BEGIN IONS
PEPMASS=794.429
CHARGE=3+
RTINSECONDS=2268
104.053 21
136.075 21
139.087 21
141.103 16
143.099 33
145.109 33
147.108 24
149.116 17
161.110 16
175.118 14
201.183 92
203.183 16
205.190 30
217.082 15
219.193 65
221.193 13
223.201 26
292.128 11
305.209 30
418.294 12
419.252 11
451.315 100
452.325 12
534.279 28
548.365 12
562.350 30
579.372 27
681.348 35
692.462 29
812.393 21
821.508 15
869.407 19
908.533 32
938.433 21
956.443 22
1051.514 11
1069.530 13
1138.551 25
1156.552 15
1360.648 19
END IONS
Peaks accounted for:
ion	m/z
y1+	451.32
y2+	579.37
y3+	692.46
y4+	821.51
y5+	908.53
b1+	419.25
b2+	534.28
b3+	681.35
b4+	812.39
b5+	869.41
b6+	956.44
b7+	1069.53
b8+	1156.55
b10+	1360.65
y2-NH3+	562.35
b6-H2O+	938.43
b7-H2O+	1051.51
b8-H2O+	1138.55
int(SE)	217.08
int(SFG)	292.13
M immonium	104.05
cleaved tag	305.21
Proposed peptide: [+304.2054]-NDFMGSLSFGISELQK[+304.2054]
Confidence in the match: 99%
Modifications: an iTRAQ 8-plex tag on the N-terminus and an iTRAQ 8-plex tag on K16
Molecular formula: C92[13C]14H169N25[15N]2O32S
Theoretical neutral mass: 2380.2558 Da
Share of listed intensity explained: 54%
Cleavages seen: 14 of 15
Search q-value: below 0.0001
Precursor neutral mass: 2380.265 Da
Stretches of unproven order: F9-G10

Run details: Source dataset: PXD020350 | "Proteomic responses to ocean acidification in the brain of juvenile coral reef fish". Sampled organism(s): Acanthochromis polyacanthus. Experimental condition: material: whole brain; time: juvenile, 5 weeks old; extract: protein, tryptic peptides, SCX fractionated; mixed channels: control and elevated CO2 (short-term, long-term, inter-generational) for sensitive and tolerant parental phenotypes. Protease for the digest: trypsin. Measurements were performed with Q Exactive HF as the instrument.